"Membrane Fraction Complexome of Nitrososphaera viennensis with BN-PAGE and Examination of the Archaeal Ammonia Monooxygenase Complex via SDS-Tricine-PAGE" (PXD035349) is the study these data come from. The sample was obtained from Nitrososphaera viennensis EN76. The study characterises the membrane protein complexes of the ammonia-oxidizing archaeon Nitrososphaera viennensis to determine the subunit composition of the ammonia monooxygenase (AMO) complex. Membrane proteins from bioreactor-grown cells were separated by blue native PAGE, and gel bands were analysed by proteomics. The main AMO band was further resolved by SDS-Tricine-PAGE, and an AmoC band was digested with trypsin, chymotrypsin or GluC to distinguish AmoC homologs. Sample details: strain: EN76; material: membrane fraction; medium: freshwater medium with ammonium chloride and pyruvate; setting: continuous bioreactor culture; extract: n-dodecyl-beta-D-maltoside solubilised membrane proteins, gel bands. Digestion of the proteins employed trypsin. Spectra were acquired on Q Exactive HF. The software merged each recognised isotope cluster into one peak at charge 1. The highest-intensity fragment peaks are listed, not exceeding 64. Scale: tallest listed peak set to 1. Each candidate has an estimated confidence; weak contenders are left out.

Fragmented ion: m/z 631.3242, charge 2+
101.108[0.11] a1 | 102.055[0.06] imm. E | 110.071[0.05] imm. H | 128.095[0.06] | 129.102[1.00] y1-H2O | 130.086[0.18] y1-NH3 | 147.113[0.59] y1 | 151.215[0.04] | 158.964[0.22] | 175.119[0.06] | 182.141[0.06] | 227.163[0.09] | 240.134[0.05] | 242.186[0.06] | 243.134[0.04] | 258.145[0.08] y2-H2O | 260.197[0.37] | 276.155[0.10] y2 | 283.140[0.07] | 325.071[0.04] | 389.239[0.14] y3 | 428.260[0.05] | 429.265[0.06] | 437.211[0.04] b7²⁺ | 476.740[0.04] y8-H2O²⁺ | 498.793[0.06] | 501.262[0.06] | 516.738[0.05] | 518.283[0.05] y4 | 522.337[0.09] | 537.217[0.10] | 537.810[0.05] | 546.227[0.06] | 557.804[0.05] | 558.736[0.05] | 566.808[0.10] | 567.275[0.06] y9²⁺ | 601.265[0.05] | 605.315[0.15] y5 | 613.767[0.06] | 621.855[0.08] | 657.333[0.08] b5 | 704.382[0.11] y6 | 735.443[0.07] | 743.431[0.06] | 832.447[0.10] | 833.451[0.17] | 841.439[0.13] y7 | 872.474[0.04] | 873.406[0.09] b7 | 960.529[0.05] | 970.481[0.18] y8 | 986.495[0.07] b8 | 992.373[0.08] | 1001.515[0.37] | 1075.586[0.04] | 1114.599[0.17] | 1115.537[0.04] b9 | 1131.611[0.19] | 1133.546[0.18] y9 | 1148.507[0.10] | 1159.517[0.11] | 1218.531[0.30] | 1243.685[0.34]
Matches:
#1 KYEHVSELEK [99%]
Chemical formula: C56H88N14O19 | Theoretical neutral mass: 1260.6350 Da | Precursor error: -0.9 ppm | Intensity explained: 45% | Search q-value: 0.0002 | Source protein: Succinyl-CoA ligase (ADP-forming) beta subunit (sucC, A0A060HDX2) | Taxon: Nitrososphaera viennensis | Precursor neutral mass: 1260.634 Da